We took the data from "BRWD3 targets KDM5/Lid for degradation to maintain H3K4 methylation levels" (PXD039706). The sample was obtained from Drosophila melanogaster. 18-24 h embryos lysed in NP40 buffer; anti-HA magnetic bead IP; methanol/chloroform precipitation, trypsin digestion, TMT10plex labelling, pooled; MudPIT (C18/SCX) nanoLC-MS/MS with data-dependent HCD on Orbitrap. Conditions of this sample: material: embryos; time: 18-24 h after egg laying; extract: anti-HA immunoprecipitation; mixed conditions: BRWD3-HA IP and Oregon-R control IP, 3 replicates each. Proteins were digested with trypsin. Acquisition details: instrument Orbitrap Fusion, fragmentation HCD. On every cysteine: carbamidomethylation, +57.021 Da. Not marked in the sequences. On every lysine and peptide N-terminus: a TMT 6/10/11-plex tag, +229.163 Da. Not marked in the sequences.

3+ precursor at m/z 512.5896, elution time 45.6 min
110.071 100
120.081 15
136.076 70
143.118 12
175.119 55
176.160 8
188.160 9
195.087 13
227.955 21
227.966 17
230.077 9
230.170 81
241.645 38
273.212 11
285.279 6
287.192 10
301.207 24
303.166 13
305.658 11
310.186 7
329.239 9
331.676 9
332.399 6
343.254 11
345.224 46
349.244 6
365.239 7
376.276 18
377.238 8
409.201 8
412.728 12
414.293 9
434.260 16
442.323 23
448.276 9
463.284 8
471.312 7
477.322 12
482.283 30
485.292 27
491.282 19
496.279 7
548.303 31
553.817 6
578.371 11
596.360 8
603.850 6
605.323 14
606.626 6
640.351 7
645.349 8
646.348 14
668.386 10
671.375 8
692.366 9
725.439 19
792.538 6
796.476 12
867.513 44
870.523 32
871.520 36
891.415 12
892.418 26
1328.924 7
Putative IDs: {"FGGGGGGGDYHGIR": 0.99}
Molecular formula: C64[13C]4H99N20[15N]O20
Share of listed intensity explained: 50%
Backbone bonds with an ion: 10 of 13
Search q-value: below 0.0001
Protein: ATP-dependent RNA helicase p62 (Rm62, P19109)
Position in protein: 179-192
Residues whose order the peaks leave open: G8-D9, G12-I13
Ion assignments: 110.071 -> imm H, 120.081 -> imm F, 136.076 -> imm Y, 175.119 -> y1, 195.087 -> int HG, 230.077 -> int GGD, 230.170 -> tag ion, 241.645 -> y4++, 345.224 -> y3, 349.244 -> a1, 377.238 -> b1, 409.201 -> y7++, 434.260 -> b2, 463.284 -> a3, 482.283 -> y4, 491.282 -> b3, 548.303 -> b4, 605.323 -> b5, 645.349 -> y5, 891.415 -> b9